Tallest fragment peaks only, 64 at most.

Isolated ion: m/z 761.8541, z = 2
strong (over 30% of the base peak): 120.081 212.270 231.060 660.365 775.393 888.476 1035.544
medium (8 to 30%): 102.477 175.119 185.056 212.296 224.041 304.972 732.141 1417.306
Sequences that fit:
#1 DDEGAFIDDSIVAR (90%)
Modifications: none
Elemental formula: C64H99N17O26
Share of listed intensity explained: 67%
Bond coverage: 6 of 13
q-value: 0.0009
Protein's organism: Bacillus subtilis
Neutral mass: 1521.694 Da
Specificity: one end was not made by the enzyme
Order not shown by the fragments: E3-A5, D9-A13
Fragment assignments: 175.119: y1, 660.365: y6, 775.393: y7, 888.476: y8, 1035.544: y9, 231.060: b2, 120.081: imm(F)

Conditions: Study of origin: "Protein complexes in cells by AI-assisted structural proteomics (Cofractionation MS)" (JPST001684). The origin of the sample is Bacillus subtilis subsp. subtilis str. 168. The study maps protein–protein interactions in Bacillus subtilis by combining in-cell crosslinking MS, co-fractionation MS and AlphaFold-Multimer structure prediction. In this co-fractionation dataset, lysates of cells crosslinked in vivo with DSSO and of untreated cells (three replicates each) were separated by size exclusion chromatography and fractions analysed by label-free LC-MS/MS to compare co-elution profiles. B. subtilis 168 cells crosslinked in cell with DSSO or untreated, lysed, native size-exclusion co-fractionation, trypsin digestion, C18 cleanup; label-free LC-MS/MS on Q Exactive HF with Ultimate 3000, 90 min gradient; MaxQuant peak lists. The sample: strain: 168. The digesting enzyme was trypsin.